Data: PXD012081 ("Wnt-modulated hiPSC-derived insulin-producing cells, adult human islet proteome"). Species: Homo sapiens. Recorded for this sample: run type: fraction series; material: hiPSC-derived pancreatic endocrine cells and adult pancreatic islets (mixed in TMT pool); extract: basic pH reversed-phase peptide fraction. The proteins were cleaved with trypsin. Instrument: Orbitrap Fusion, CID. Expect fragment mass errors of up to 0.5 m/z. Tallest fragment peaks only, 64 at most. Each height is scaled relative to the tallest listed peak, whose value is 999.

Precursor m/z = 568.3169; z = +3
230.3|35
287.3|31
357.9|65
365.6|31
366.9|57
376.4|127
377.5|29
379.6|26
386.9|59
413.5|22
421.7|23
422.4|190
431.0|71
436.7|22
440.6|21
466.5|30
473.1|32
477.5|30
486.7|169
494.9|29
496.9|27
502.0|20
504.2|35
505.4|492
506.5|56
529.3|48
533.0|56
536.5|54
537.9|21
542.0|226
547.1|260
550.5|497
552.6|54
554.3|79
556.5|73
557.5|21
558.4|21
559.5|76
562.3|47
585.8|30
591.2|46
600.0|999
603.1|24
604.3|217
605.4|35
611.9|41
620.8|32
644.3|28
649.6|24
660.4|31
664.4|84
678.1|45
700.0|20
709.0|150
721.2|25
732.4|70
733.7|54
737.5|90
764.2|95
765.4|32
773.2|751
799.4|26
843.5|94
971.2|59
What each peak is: 376.4 -> y1 +K[+229.1629]; 505.4 -> y2 +E; 604.3 -> y3 +V; 732.4 -> y4 +Q; 529.3 -> b3 +[+229.1629]-DAL; 843.5 -> b6 +DQA; 422.4 -> b6(2+); 486.7 -> b7(2+) +Q; 550.5 -> b8(2+) +Q; 600.0 -> b9(2+) +V; 664.4 -> b10(2+) +E; 377.5 -> y1 iso1; 506.5 -> y2 iso1; 605.4 -> y3 iso1
Possible identities:
- [+229.1629]-DALDQAQQVEK[+229.1629] - 0.99
Chemical formula: C67[13C]8H125N17[15N]2O25
Calculated monoisotopic mass: 1701.9303 Da
Precursor error: -0.8 ppm
Explained intensity: 49%
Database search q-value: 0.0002
Protein match: CAP-Gly domain-containing linker protein 2 (CLIP2, Q9UDT6)
Protein's organism: Homo sapiens
Precursor neutral mass: 1701.929 Da
Order taken from the database: D1-L3, D4-A6